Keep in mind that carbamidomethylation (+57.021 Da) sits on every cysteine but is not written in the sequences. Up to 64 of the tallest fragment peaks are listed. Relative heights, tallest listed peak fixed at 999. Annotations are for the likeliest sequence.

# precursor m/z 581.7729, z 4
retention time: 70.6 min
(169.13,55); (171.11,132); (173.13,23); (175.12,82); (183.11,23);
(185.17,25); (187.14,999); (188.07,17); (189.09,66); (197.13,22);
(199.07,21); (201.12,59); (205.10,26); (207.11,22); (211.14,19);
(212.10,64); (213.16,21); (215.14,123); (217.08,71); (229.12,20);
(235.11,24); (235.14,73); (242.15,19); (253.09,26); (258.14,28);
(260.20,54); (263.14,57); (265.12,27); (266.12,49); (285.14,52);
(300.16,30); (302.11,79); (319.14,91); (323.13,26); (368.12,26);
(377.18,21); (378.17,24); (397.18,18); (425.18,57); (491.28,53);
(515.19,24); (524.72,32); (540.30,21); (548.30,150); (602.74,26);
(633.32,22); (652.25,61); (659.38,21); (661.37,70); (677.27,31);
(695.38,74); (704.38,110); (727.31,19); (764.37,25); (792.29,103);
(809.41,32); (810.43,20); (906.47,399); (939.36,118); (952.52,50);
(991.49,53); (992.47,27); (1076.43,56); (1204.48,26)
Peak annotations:
187.14,a2
906.47,y9
548.30,y6
215.14,b2
319.14,NFG internal
695.38,y7
217.08,DT internal
189.09,DT-CO internal
212.10,PN internal
201.12,SI internal
425.18,DTAH internal
260.20,y2
491.28,y5
285.14,FH internal
266.12,HQ internal
809.41,y8
253.09,HD internal
205.10,FG internal
368.12,HDD internal
515.19,HDDF internal
183.11,SI-H2O internal
173.13,SI-CO internal
197.13,b2-H2O
199.07,DT-H2O internal
229.12,LD internal
Proposed sequence: TLDTAHHDDFHQPNFGGSSIK (0.90)
Modified residues: none
Elemental formula: C101H146N30O34
Matched intensity: 61%
Cleavages seen: 7 of 20
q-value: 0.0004
Protein's organism: Glycine max
Neutral mass: 2323.062 Da

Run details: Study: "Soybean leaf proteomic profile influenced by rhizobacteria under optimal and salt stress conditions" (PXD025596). Sample species: Glycine max. Recorded for this sample: material: leaf; setting: growth chamber, vermiculite; time: 28 days after planting. Protein cleavage by trypsin. What were the spectra measured on? Q Exactive HF.